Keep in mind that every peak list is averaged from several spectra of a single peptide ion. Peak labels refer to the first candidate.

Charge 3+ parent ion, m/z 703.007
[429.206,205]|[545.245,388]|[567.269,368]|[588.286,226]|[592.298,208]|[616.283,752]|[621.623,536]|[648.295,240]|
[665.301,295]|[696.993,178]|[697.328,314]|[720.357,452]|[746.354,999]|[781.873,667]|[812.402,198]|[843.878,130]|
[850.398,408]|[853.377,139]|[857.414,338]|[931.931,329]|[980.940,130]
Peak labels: {"y5+": 592.30, "y6+": 720.36, "y7+": 857.41, "y7++": 429.21, "y11++": 648.30, "y13++": 746.35, "y14++": 781.87, "y15++": 850.40, "y15+++": 567.27, "y16++": 931.93, "y16+++": 621.62, "y17+++": 665.30, "b4+": 545.25, "b5+": 616.28, "b7+": 812.40, "b17++": 980.94, "b15-NH3++": 843.88, "a5+": 588.29, "parent-H2O+++": 696.99, "parent-NH3+++": 697.33}
Putative peptide: LMYHAPVTSSYHQSTWAK [0.99]
Formula: C96H139N25O27S
Theoretical neutral mass: 2105.9993 Da
Matched intensity: 98%
Cleavages seen: 10 of 17

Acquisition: This one is from Zea mays. Method used for fragmentation: CID.